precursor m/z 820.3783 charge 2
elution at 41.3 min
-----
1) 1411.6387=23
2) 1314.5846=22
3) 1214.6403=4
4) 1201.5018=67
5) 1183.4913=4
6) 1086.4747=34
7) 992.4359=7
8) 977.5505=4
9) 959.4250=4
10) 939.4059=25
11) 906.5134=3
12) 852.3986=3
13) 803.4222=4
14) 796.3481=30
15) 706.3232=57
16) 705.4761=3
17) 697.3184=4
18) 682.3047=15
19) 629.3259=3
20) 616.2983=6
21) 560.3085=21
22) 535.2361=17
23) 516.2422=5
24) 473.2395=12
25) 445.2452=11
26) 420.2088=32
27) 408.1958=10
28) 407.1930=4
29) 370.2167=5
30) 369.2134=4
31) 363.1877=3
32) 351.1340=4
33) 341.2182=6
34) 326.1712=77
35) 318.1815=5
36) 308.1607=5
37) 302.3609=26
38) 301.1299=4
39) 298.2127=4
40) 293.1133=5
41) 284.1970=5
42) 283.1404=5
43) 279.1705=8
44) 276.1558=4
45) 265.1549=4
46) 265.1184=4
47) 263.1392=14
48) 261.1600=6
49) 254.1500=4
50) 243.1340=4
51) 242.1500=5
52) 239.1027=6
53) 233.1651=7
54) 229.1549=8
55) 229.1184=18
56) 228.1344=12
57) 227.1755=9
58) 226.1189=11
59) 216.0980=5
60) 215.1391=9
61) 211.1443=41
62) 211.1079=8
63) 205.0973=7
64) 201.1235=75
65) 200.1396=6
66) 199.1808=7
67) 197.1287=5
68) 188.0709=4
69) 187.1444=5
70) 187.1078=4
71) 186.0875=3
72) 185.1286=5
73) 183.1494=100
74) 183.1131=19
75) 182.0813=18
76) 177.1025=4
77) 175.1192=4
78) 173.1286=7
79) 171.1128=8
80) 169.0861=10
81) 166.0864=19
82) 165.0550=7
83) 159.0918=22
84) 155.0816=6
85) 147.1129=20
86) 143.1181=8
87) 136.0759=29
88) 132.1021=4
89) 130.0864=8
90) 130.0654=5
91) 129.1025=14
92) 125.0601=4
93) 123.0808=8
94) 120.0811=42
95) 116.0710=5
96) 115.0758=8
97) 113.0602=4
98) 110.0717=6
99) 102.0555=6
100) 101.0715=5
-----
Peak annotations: {"y1 +K": 147.1129, "y2 +E": 276.1558, "y3 +S": 363.1877, "y4 +G": 420.2088, "y5 +D": 535.2361, "y6 +F": 682.3047, "y7 +N": 796.3481, "y8 +E(+14.02)": 939.4059, "y9 +F": 1086.4747, "y10 +D": 1201.5018, "y11 +L": 1314.5846, "y12 +P": 1411.6387, "y12^2+": 706.3232, "b2 +EV": 229.1184, "b3 +P": 326.1712, "y1-18": 129.1025, "y1-17": 130.0864, "y10-18": 1183.4913, "y12-18^2+": 697.3184, "b2-18": 211.1079, "b3-18": 308.1607, "a1": 102.0555, "a2": 201.1235, "int(PL-28)": 183.1494, "int(VP)": 197.1287, "int(PL)": 211.1443, "int(PLDF)": 473.2395, "int(PLDFE(+14.02))": 616.2983, "imm. F": 120.0811}
Best candidate: EVPLDFE(+14.02)NFDGSEK (confidence 90%)
PTMs: methylation on E7 | Mass error: +0.4 ppm | Matched intensity: 60% | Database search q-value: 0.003 | Neutral mass: 1638.742 Da | Order taken from the database: E1-V2

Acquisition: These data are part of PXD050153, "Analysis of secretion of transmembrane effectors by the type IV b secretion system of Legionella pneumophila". organism=Legionella pneumophila. Digestion protease: trypsin. Fragmentation: HCD; instrument: Q Exactive.